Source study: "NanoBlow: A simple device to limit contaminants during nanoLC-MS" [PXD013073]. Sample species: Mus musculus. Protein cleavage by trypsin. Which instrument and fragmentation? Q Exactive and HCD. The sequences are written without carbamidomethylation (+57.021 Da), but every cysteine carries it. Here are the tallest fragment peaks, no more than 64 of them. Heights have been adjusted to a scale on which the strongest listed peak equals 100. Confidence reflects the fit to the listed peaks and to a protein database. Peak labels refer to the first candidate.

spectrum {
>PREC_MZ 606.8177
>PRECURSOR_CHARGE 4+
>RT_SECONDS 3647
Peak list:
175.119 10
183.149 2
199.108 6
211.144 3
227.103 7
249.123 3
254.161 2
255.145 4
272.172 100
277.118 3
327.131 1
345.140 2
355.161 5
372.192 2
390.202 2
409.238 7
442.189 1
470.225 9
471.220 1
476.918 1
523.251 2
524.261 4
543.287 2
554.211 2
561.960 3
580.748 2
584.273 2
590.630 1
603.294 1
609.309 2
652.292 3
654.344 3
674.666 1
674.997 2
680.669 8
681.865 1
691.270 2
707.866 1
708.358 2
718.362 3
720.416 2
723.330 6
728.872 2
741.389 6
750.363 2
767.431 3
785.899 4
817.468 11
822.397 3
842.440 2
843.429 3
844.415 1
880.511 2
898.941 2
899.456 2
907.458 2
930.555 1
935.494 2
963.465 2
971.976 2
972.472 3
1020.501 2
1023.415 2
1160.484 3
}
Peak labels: 175.119 is y1; 183.149 is a2; 199.108 is int(PT); 211.144 is b2; 227.103 is int(PE); 254.161 is y2-H2O; 255.145 is y2-NH3; 272.172 is y2; 327.131 is int(EQS-H2O); 345.140 is int(EQS); 355.161 is int(PEQ); 470.225 is int(PTGVD); 543.287 is y5; 561.960 is b15^3+; 654.344 is b6; 718.362 is b20^3+; 741.389 is y7; 767.431 is b7; 842.440 is b15^2+; 880.511 is b8; 935.494 is y17^2+
Best candidate: IPEQSVLLLHACAHNPTGVDPR
Reliability: 90%
Mods: only the fixed ones | Elemental formula: C105H170N32O32S | Monoisotopic mass: 2423.2380 Da | Explained intensity: 62% | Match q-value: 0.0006 | Protein match: Aspartate aminotransferase, mitochondrial (Got2, P05202) | Location: 201-222 | Organism: Mus musculus | Precursor neutral mass: 2423.242 Da | Residues whose order the peaks leave open: I1-P2, E3-S5, L9-N15, P16-T17, G18-D20